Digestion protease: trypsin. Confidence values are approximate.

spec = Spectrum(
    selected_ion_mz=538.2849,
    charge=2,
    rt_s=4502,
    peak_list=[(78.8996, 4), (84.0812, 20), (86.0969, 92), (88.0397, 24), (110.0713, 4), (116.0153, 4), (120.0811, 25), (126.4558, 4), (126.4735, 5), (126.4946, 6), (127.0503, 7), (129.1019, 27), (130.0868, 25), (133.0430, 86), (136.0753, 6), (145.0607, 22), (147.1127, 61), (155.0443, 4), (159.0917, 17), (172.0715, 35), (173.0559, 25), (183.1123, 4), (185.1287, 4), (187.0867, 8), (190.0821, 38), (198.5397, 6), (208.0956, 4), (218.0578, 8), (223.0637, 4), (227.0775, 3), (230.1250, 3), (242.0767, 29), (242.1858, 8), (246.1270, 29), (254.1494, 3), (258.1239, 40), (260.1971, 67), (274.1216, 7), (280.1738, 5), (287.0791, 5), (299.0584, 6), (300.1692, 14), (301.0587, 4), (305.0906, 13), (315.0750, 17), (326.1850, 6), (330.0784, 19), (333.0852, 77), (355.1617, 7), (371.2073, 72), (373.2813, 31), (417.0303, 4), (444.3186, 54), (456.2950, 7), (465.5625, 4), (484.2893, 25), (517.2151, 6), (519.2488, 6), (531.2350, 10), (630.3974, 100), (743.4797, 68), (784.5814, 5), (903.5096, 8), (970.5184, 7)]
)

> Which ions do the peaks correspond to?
{"y1 +K": 147.1127, "y2 +L": 260.1971, "y3 +I": 373.2813, "y4 +A": 444.3186, "y5 +W": 630.3974, "y6 +L": 743.4797, "y7 +C[Carbamidomethyl]": 903.5096, "b2 +DG": 173.0559, "b3 +C[Carbamidomethyl]": 333.0852, "y1-H2O": 129.1019, "y1-NH3": 130.0868, "y2-H2O": 242.1858, "b2-H2O": 155.0443, "b3-H2O": 315.0750, "a1": 88.0397, "a2": 145.0607, "a3": 305.0906, "int. AI": 185.1287, "int. GC[Carbamidomethyl]": 218.0578, "int. C[Carbamidomethyl]L-CO": 246.1270, "int. WA": 258.1239, "int. C[Carbamidomethyl]L": 274.1216, "int. LW": 300.1692, "int. LWA": 371.2073, "int. LWAI": 484.2893, "int. C[Carbamidomethyl]LWA": 531.2350, "immonium K-NH3": 84.0812, "immonium L/I": 86.0969, "immonium C(cam)": 133.0430, "immonium W": 159.0917}

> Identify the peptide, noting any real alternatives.
DGC[Carbamidomethyl]LWAILK
Confidence: high, 99%